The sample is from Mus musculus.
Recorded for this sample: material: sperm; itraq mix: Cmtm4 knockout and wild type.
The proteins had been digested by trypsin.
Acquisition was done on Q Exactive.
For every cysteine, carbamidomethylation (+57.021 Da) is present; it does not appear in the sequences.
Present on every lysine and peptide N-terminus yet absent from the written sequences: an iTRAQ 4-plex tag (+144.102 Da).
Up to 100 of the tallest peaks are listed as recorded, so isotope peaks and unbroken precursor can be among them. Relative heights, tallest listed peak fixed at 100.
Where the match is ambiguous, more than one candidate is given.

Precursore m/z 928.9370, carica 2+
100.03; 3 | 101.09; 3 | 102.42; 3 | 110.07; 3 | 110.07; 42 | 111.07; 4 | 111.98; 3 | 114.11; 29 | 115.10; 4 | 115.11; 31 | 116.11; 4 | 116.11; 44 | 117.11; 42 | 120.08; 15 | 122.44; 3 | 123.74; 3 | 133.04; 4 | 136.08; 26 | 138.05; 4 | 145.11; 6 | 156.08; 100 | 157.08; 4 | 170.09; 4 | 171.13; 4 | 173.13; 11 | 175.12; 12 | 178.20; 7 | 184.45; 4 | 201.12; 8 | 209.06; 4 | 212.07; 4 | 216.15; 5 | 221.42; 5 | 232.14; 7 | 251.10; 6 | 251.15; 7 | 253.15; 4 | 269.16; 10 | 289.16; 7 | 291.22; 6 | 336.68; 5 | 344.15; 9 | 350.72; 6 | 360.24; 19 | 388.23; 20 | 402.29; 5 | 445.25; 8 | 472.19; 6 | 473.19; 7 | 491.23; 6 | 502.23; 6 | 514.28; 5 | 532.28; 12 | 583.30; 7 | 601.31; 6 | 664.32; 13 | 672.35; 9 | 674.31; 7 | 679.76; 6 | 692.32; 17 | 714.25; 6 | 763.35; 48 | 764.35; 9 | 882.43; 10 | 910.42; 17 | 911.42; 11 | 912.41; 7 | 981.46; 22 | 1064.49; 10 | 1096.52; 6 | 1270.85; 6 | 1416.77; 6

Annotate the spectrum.
110.07 H immonium
111.07 H immonium 13C
114.11 reporter
115.10 reporter
115.11 reporter
116.11 reporter
116.11 reporter
117.11 reporter
120.08 F immonium
133.04 C(cam) immonium
136.08 Y immonium
145.11 whole tag
156.08 y_1
157.08 y_1 13C
173.13 int. TV-CO
201.12 int. TV
232.14 b_1
251.15 y_2-H2O
269.16 y_2
289.16 b_2
344.15 int. VED
360.24 a_3
388.23 b_3
445.25 b_4
514.28 b_5-H2O
532.28 b_5
664.32 a_6
674.31 b_6-H2O
692.32 b_6
763.35 b_7
764.35 b_7 13C
882.43 a_8
910.42 b_8
911.42 b_8 13C
981.46 b_9
1064.49 b_10-H2O

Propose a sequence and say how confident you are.
SGVGSCAFATVEDYLH
Estimated confidence: 0.99

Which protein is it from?
Ran-binding protein 9 (Ranbp9, P69566), residues 638 to 653.

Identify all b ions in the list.
b1, b2, b3, b4, b5, b6, b7, b8 and b9.